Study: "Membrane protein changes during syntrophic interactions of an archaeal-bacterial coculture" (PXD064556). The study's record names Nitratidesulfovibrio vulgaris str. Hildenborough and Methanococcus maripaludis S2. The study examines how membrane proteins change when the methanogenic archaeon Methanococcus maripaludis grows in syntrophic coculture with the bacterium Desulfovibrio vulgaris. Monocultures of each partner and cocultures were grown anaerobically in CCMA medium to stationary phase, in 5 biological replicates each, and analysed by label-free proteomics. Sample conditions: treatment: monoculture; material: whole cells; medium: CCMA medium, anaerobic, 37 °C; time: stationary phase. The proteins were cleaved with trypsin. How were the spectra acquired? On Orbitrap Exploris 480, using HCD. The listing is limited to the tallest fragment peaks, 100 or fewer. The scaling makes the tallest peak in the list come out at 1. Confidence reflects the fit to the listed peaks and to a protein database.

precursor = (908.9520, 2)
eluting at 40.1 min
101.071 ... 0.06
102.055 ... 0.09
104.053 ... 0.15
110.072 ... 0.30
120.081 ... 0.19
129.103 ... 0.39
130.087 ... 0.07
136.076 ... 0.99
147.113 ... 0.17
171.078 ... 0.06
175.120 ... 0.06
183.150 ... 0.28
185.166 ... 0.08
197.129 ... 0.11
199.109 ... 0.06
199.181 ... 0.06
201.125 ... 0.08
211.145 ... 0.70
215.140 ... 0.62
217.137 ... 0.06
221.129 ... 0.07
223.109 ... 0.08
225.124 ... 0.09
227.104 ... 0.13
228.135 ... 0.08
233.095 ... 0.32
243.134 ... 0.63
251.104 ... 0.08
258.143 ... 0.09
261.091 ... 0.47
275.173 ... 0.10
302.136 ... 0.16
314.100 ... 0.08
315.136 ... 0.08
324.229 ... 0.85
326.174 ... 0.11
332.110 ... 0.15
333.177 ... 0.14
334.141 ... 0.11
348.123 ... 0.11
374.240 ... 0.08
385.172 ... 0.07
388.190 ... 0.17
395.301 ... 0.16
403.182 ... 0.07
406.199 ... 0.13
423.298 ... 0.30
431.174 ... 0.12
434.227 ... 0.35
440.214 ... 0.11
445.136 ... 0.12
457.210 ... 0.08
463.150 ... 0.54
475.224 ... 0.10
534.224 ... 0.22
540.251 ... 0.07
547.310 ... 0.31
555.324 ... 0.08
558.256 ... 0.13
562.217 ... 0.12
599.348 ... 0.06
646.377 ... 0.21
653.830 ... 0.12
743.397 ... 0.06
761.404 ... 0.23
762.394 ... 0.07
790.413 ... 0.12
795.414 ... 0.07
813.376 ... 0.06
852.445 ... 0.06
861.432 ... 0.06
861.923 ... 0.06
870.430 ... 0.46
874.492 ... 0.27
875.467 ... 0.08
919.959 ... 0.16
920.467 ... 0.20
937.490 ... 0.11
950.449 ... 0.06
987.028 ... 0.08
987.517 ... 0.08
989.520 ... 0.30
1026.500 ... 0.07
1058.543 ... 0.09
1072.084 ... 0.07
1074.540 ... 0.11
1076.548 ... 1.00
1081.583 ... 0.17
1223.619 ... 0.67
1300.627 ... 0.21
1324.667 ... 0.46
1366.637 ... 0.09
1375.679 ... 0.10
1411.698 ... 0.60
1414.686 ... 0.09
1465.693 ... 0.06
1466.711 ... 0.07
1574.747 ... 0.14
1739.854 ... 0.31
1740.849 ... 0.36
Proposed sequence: ELYSTFSDLDVLTGEK
Posterior probability: 0.99
Mods: none
Formula: C81H125N17O30
Matched intensity: 45%
Bonds covered: 13 of 15
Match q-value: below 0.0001
Protein: Radical SAM core domain-containing protein (MMP0017, Q6M1A0)
Precursor neutral mass: 1815.889 Da
Assigned peaks: a1 (102.055); immonium F (120.081); y1-H2O (129.103); y1-NH3 (130.087); immonium Y (136.076); y1 (147.113); a2 (215.140); internal YS-CO (223.109); b2-H2O (225.124); b2 (243.134); internal YS (251.104); y2-H2O (258.143); y3 (333.177); b3-H2O (388.190); b3 (406.199); y4 (434.227); b4-H2O (475.224); y5 (547.310); y6 (646.377); y12-H2O^2 (653.830); y7-H2O (743.397); y7 (761.404); y8 (874.492); y9 (989.520); y10-H2O (1058.543); y10 (1076.548); y11 (1223.619); y12 (1324.667); y13 (1411.698); b13-H2O (1466.711)
Probable co-eluting peptide: MESDVPLIVPEVNPEHFGMLDVQK/3 at m/z 908.46, with b2 (261.091); y2 (275.173); b3 (348.123); y3 (374.240); b4 (463.150); b5 (562.217); y7 (790.413); y8 (937.490); y9 (1074.540); y12 (1414.686); y15 (1739.854)